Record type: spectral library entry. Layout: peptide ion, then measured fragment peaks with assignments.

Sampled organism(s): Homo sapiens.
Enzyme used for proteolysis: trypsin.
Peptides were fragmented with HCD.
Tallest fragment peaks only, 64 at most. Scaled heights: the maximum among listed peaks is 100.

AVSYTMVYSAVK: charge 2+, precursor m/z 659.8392
(101.071 : 3)
(102.055 : 3)
(110.071 : 4)
(120.081 : 5)
(127.620 : 3)
(129.102 : 11) = y1-H2O
(130.086 : 6) = y1-NH3
(136.075 : 23) = immonium Y
(143.081 : 2)
(143.118 : 100) = a2
(147.113 : 13) = y1
(155.081 : 2)
(157.097 : 2)
(159.076 : 4) = internal SA
(171.077 : 2)
(171.097 : 2)
(171.112 : 49) = b2
(187.071 : 4)
(187.107 : 4) = internal VS
(205.099 : 3) = internal TM-CO
(223.107 : 31) = internal SY-CO
(233.093 : 5) = internal TM
(240.134 : 12) = b3-H2O
(244.165 : 3)
(246.181 : 4) = y2
(251.102 : 10) = internal SY
(258.145 : 16) = b3
(263.139 : 3) = internal VY
(265.118 : 3) = internal YT
(304.128 : 3)
(317.218 : 6) = y3
(332.162 : 5) = internal TMV
(334.139 : 8) = internal SYT-H2O
(352.151 : 8) = internal SYT
(375.204 : 5)
(393.211 : 3) = a4
(403.199 : 6) = b4-H2O
(404.250 : 18) = y4
(405.176 : 2)
(421.207 : 4) = b4
(465.180 : 5)
(472.223 : 2)
(483.189 : 3) = internal SYTM
(495.226 : 3) = internal YTMV
(522.260 : 3) = b5
(564.247 : 6)
(565.780 : 7) = y10-H2O++
(567.313 : 23) = y5
(582.258 : 5)
(617.276 : 3)
(635.281 : 5) = b6-H2O
(639.341 : 3)
(653.292 : 4) = b6
(666.382 : 21) = y6
(727.316 : 2)
(755.366 : 4)
(797.422 : 22) = y7
(880.446 : 2)
(885.380 : 3)
(889.443 : 3)
(898.468 : 44) = y8
(1061.528 : 13) = y9
(1130.553 : 6) = y10-H2O
(1148.564 : 57) = y10
Probability correct: 99%

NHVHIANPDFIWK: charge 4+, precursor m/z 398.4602
(110.072 : 16) = immonium H
(120.081 : 73) = immonium F
(129.102 : 21) = y1-H2O
(130.065 : 4)
(130.086 : 14) = y1-NH3
(132.081 : 5)
(141.102 : 9)
(147.113 : 22) = y1
(158.060 : 4)
(159.091 : 36) = immonium W
(167.081 : 4)
(170.060 : 10)
(185.092 : 9) = internal PD-CO
(185.129 : 4) = internal IA
(212.103 : 14) = internal NP
(213.087 : 21) = internal PD
(233.165 : 8)
(235.083 : 4) = b2-NH3
(244.622 : 5) = b4++
(251.149 : 4) = internal HI
(252.109 : 13) = b2
(261.156 : 15)
(272.175 : 8) = internal IW-CO
(280.150 : 4)
(287.166 : 5)
(288.170 : 20)
(298.155 : 8)
(299.170 : 5) = internal IAN
(300.170 : 5) = internal IW
(301.163 : 22) = b5++
(314.148 : 15)
(316.165 : 13) = y2-NH3
(333.192 : 60) = y2
(336.682 : 34) = b6++
(351.176 : 11) = b3
(358.208 : 35)
(362.183 : 4)
(371.193 : 12)
(376.186 : 4) = internal DFI
(376.679 : 5)
(379.706 : 16)
(380.199 : 5)
(385.190 : 13) = b7-NH3++
(393.704 : 100) = b7++
(403.214 : 4) = y6++
(412.194 : 4)
(446.275 : 14) = y3
(447.711 : 4)
(460.242 : 4) = y7++
(471.208 : 5) = b4-NH3
(488.235 : 42) = b4
(499.742 : 9) = b9++
(589.307 : 16)
(590.313 : 17)
(593.345 : 24) = y4
(601.320 : 8) = b5
(607.322 : 7)
(672.358 : 12) = b6
(702.390 : 7)
(703.394 : 14)
(708.369 : 4) = y5
(720.398 : 4)
(721.408 : 10)
(786.396 : 11) = b7
Probability correct: 99%

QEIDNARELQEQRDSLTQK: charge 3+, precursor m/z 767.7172
(101.071 : 6) = a1
(102.055 : 4) = immonium E
(129.102 : 13) = y1-H2O
(130.086 : 7) = y1-NH3
(147.113 : 12) = y1
(227.726 : 2)
(230.113 : 6) = a2
(240.098 : 4) = b2-H2O
(240.134 : 4)
(241.082 : 3) = b2-NH3
(244.092 : 7)
(257.161 : 3) = y2-H2O
(258.109 : 6) = b2
(258.144 : 5) = y2-NH3
(275.171 : 3) = y2
(358.162 : 2) = internal EID
(373.135 : 3)
(376.220 : 3) = y3
(488.263 : 6) = y8++
(502.175 : 6)
(503.179 : 8)
(576.337 : 3) = y5
(605.977 : 5)
(654.775 : 4)
(667.305 : 2)
(682.013 : 3)
(682.348 : 5)
(713.343 : 3)
(741.696 : 3)
(745.360 : 4)
(745.876 : 3)
(750.368 : 6)
(755.700 : 7)
(756.041 : 16)
(758.350 : 3)
(761.716 : 41) = precursor-H2O+++
(762.045 : 100) = precursor-NH3+++
(796.419 : 6)
(835.910 : 2)
(853.437 : 3)
(863.412 : 3) = b14++
(908.469 : 7) = y15++
(908.959 : 3)
(940.947 : 3)
(949.468 : 3)
(954.952 : 5) = b16-NH3++
(957.463 : 4) = y16-NH3++
(963.459 : 4) = b16++
(965.976 : 6) = y16++
(983.465 : 3)
(991.972 : 3)
(996.486 : 5)
(996.963 : 3)
(1004.980 : 5) = b17-H2O++
(1005.484 : 11) = b17-NH3++
(1013.999 : 11) = b17++
(1022.525 : 13) = y17++
(1060.990 : 3)
(1069.008 : 3) = b18-H2O++
(1069.510 : 8) = b9
(1078.029 : 8) = b18++
(1078.526 : 13) = y18-NH3++
(1079.010 : 5)
(1087.029 : 6) = y18++
Probability correct: 99%

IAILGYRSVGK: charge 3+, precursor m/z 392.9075
(110.071 : 3)
(120.081 : 16)
(127.086 : 3)
(129.102 : 18) = y1-H2O
(130.086 : 11) = y1-NH3
(132.081 : 3)
(136.075 : 4) = immonium Y
(141.103 : 2)
(143.118 : 3) = internal LG-CO
(147.113 : 16) = y1
(149.023 : 3)
(157.133 : 100) = a2
(159.091 : 5)
(170.060 : 5)
(171.113 : 3) = internal LG
(173.128 : 3)
(185.128 : 53) = b2
(186.124 : 4) = y2-H2O
(199.180 : 27) = internal IL-CO
(201.123 : 2)
(204.134 : 12) = y2
(227.175 : 5) = internal IL
(235.108 : 2)
(298.212 : 2) = b3
(310.176 : 7)
(324.693 : 2)
(383.714 : 18) = y7++
(390.235 : 2) = y4
(409.241 : 4)
(431.746 : 3) = y8-NH3++
(440.255 : 60) = y8++
(464.769 : 2)
(496.797 : 24) = y9++
(522.327 : 3)
(528.815 : 4)
(532.316 : 25) = y10++
(535.294 : 2)
(546.332 : 4) = y5
(557.810 : 3)
(563.289 : 3)
(577.307 : 2)
(620.309 : 4)
(621.854 : 4)
(637.361 : 2)
(638.326 : 12)
(648.380 : 2)
(672.330 : 4)
(676.376 : 4)
(709.396 : 6) = y6
(733.398 : 6)
(748.408 : 4) = y7-H2O
(749.399 : 6) = y7-NH3
(751.410 : 12)
(761.443 : 3)
(766.419 : 90) = y7
(789.450 : 2)
(832.498 : 3)
(846.479 : 3)
(860.491 : 2)
(861.488 : 4) = y8-H2O
(862.479 : 6) = y8-NH3
(864.483 : 2)
(879.503 : 76) = y8
(917.520 : 3)
Probability correct: 99%

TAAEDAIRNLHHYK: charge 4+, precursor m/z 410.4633
(101.071 : 39)
(102.055 : 25) = immonium E
(104.053 : 13)
(110.071 : 84) = immonium H
(114.091 : 11)
(115.087 : 28) = internal AA-CO
(120.081 : 24)
(127.087 : 10)
(129.066 : 38)
(129.102 : 62) = y1-H2O
(130.086 : 30) = y1-NH3
(136.076 : 18) = immonium Y
(143.081 : 17) = internal AA
(145.097 : 100) = a2
(147.113 : 51) = y1
(155.082 : 16) = b2-H2O
(173.092 : 76) = b2
(187.107 : 19)
(199.180 : 8)
(200.139 : 17)
(201.087 : 17) = internal AE
(201.123 : 14)
(218.150 : 24)
(229.118 : 7)
(244.093 : 27)
(258.145 : 12)
(262.140 : 10)
(286.140 : 7)
(301.130 : 14) = internal HY
(310.173 : 19) = y2
(329.182 : 12)
(347.192 : 23)
(359.192 : 22)
(365.218 : 36)
(432.546 : 10)
(446.260 : 10)
(447.233 : 19) = y3
(459.906 : 13)
(462.724 : 28)
(464.286 : 33)
(475.253 : 8)
(476.228 : 10)
(479.256 : 15)
(498.259 : 8)
(511.764 : 10)
(512.261 : 33)
(525.760 : 16)
(543.777 : 8)
(547.777 : 9)
(576.325 : 25) = y9++
(577.375 : 23)
(584.297 : 8) = y4
(592.319 : 15)
(625.313 : 17)
(633.838 : 72) = y10++
(669.829 : 8)
(689.353 : 15) = y11-H2O++
(692.398 : 43)
(698.359 : 60) = y11++
(733.878 : 21) = y12++
(749.417 : 56)
(820.443 : 21)
(949.482 : 15)
(1020.504 : 7)
Probability correct: 99%